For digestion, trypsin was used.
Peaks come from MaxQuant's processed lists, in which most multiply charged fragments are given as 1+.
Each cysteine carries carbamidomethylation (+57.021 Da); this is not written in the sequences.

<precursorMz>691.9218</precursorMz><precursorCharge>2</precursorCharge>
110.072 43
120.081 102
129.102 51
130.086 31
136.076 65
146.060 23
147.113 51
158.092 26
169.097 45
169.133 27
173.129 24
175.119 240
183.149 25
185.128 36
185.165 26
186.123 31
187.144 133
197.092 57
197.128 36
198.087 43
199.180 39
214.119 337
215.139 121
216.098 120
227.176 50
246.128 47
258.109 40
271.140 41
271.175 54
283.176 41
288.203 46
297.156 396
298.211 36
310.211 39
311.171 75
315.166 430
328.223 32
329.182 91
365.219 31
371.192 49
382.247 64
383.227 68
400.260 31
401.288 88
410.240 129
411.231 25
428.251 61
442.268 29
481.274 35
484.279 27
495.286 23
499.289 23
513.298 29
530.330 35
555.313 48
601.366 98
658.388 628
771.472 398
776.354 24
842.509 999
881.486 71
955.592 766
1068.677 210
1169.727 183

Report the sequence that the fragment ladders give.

Converting the precursor at m/z 691.9218 (2+) to neutral mass gives 1381.829 Da.

Reading from the C-terminal end, the y series starts at water plus a proton (19.018):
y1 175.119: +156.101 = R
y2 288.203: +113.084 = L/I
y3 401.288: +113.085 = L/I
y4 530.330: +129.042 = E
y5 601.366: +71.036 = A
y6 658.388: +57.022 = G
y7 771.472: +113.084 = L/I
y8 842.509: +71.037 = A
y9 955.592: +113.083 = L/I
y10 1068.677: +113.085 = L/I
y11 1169.727: +101.050 = T
Step from the final y ion to the whole peptide (MH+): 213.11 = a gap that fits G + R, or N + V (order open)

b-ion ladder, read starting at the N-terminus, from a single proton (1.007):
b2 214.119: +213.112 = a gap that fits G + R, or N + V (order open)
b3 315.166: +101.047 = T
b4 428.251: +113.085 = L/I

From these steps alone: (213.112 Da)TLLALGAELLR. L is written for L/I.

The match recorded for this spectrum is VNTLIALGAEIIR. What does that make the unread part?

213.112: VN, 213.111 by calculation
The whole peptide comes to 1381.829 Da, against 1381.829 measured.

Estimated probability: 99%
Matched peaks: y1-NH3+ (158.092); y1+ (175.119); internal IA (185.128); a2+ (186.123); internal TL-CO (187.144); b2-NH3+ (197.092); internal TL-H2O (197.128); internal NT-H2O (198.087); internal LI-CO (199.180); b2+ (214.119); internal TL (215.139); internal NT (216.098); internal LI (227.176); internal GAE (258.109); y2-NH3+ (271.175); y2+ (288.203); b3-H2O+ (297.156); internal LIA (298.211); internal TLI-H2O (310.211); internal NTL-H2O (311.171); b3+ (315.166); internal TLI (328.223); internal NTL (329.182); internal LGAE (371.192); y3+ (401.288); b4-H2O+ (410.240); b4+ (428.251); internal NTLI (442.268); y4-NH3+ (513.298); y4+ (530.330); y5+ (601.366); y6+ (658.388); y7+ (771.472); y8+ (842.509); y9+ (955.592); y10+ (1068.677); y11+ (1169.727)